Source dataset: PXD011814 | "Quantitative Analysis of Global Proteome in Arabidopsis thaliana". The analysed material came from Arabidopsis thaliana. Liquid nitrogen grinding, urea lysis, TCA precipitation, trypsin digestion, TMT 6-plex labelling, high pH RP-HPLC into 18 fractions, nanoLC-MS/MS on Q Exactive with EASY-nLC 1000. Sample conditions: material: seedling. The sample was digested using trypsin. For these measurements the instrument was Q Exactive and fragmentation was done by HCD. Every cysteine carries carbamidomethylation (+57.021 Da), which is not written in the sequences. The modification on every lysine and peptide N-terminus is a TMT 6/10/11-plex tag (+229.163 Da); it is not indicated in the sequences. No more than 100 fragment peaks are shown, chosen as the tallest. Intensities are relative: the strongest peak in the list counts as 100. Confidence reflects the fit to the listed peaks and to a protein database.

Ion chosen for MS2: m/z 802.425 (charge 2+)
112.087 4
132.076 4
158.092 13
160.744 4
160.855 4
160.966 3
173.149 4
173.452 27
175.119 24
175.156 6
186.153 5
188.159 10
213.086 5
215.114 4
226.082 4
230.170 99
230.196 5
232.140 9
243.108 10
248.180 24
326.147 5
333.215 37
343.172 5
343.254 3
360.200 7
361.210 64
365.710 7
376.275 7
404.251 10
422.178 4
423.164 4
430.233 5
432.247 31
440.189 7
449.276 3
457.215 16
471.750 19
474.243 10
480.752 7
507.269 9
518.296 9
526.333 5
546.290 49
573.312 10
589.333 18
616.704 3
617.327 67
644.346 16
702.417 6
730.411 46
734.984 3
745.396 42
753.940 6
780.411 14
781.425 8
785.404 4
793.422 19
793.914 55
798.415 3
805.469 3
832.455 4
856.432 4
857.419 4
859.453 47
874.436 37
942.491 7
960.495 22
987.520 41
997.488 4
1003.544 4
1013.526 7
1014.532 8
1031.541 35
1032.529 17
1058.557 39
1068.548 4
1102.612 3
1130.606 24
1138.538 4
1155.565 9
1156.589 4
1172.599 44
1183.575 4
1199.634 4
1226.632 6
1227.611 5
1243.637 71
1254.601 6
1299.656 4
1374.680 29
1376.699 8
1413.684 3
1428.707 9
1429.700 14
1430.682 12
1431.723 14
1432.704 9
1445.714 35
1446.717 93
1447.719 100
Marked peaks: [(112.087, "imm(R-NH3)"), (158.092, "y1-NH3"), (175.119, "y1"), (215.114, "y2-NH3"), (230.170, "intact tag"), (232.140, "y2"), (243.108, "int NQ"), (333.215, "a1"), (343.172, "y3-NH3"), (360.200, "y3"), (361.210, "b1"), (404.251, "a2"), (432.247, "b2"), (457.215, "y4-NH3"), (474.243, "y4"), (518.296, "a3"), (546.290, "b3"), (573.312, "y5"), (589.333, "a4"), (617.327, "b4"), (644.346, "y6"), (702.417, "a5"), (730.411, "b5"), (745.396, "y7"), (793.422, "parent-H2O++"), (793.914, "parent-NH3++"), (856.432, "y8-H2O"), (859.453, "b6"), (874.436, "y8"), (942.491, "b7-H2O"), (960.495, "b7"), (987.520, "y9"), (1003.544, "a8"), (1013.526, "b8-H2O"), (1014.532, "b8-H2O isotope"), (1031.541, "b8"), (1058.557, "y10"), (1102.612, "a9"), (1130.606, "b9"), (1155.565, "y11-NH3"), (1172.599, "y11"), (1226.632, "b10-H2O"), (1227.611, "b10-NH3"), (1243.637, "y12")]
Top candidate: MANAIETAVNQGR
Reliability: 99%
Alternatives: none close
Molecular formula: C63[13C]4H115N20[15N]O22S | Cleavages seen: 12 of 12 | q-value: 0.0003